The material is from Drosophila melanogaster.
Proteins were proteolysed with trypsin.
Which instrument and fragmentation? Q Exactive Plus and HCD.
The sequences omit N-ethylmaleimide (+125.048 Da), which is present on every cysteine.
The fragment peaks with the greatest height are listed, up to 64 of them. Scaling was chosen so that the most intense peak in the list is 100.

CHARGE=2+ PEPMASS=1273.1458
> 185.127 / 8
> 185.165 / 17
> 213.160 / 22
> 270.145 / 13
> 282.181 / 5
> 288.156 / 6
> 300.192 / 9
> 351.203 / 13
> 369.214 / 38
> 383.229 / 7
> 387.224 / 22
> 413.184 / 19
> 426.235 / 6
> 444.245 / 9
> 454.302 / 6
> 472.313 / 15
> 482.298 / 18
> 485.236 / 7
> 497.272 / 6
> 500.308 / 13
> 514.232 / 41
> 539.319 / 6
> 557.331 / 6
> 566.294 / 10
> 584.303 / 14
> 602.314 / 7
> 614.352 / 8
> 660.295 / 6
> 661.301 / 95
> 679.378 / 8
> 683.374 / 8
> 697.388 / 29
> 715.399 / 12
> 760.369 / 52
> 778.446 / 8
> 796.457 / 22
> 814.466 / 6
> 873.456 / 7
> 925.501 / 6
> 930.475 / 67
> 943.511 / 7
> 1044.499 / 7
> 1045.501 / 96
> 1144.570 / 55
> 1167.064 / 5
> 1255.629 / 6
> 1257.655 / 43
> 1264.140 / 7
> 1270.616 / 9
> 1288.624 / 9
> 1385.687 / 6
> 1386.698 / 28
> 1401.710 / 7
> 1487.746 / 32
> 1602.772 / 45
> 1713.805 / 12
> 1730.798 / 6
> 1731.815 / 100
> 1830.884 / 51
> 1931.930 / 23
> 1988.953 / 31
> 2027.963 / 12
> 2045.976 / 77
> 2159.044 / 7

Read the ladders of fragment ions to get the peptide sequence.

The neutral mass is 2544.277 Da for the 2+ precursor at m/z 1273.1458.

y ions: C-terminus first, starting mass water plus a proton (19.018):
y1 185.127: +166.109 = R(+10.01)
y2 413.184: +228.057 = C(+125.05)
y3 514.232: +101.048 = T
y4 661.301: +147.069 = F
y5 760.369: +99.068 = V
y6 873.456: +113.087 = L/I
y7 930.475: +57.019 = G
y8 1045.501: +115.026 = D
y9 1144.570: +99.069 = V
y10 1257.655: +113.085 = L/I
y11 1386.698: +129.043 = E
y12 1487.746: +101.048 = T
y13 1602.772: +115.026 = D
y14 1731.815: +129.043 = E
y15 1830.884: +99.069 = V
y16 1931.930: +101.046 = T
y17 1988.953: +57.023 = G
y18 2045.976: +57.023 = G
y19 2159.044: +113.068 = L/I
End of the y ladder to MH+: 386.24 = residues left unassigned

b series, reading in from the N-terminus, initial value a proton (1.007):
b2 213.160: +212.153 = possibly L/I + V (order not shown)
b3 300.192: +87.032 = S
b4 387.224: +87.032 = S
b5 500.308: +113.084 = L/I
b6 557.331: +57.023 = G
b7 614.352: +57.021 = G
b8 715.399: +101.047 = T
b9 814.466: +99.067 = V
b10 943.511: +129.045 = E
b(n) 1288.624: +345.113 = residues left unassigned
b(n) 1401.710: +113.086 = L/I

These singly charged ions give only part of the sequence: [gap 212.153]SSLGGTVEDTELVDGLVFTCR[+10.0083]. Any L could be I.

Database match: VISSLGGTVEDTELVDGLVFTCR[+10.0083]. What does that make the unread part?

VI accounts for the 212.153 gap (calc. 212.152).
The whole peptide comes to 2544.266 Da, against 2544.277 measured.

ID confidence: 99%
Matched peaks: 185.127 y1 +R[+10.0083], 413.184 y2 +C, 514.232 y3 +T, 661.301 y4 +F, 760.369 y5 +V, 873.456 y6 +L, 930.475 y7 +G, 1045.501 y8 +D, 1144.570 y9 +V, 1257.655 y10 +L, 1386.698 y11 +E, 1487.746 y12 +T, 1602.772 y13 +D, 1731.815 y14 +E, 1830.884 y15 +V, 1931.930 y16 +T, 1988.953 y17 +G, 2045.976 y18 +G, 2159.044 y19 +L, 1167.064 y21^2+ +SS, 213.160 b2 +VI, 300.192 b3 +S, 387.224 b4 +S, 500.308 b5 +L, 557.331 b6 +G, 614.352 b7 +G, 715.399 b8 +T, 814.466 b9 +V, 943.511 b10 +E, 1288.624 b13 +DTE, 1401.710 b14 +L, 1713.805 y14-H2O, 2027.963 y18-H2O, 282.181 b3-H2O, 369.214 b4-H2O, 482.298 b5-H2O, 539.319 b6-H2O, 697.388 b8-H2O, 796.457 b9-H2O, 925.501 b10-H2O, 1270.616 b13-H2O, 185.165 a2, 472.313 a5, 1264.140 prec-H2O^2+, 270.145 int. ISS-H2O, 288.156 int. ISS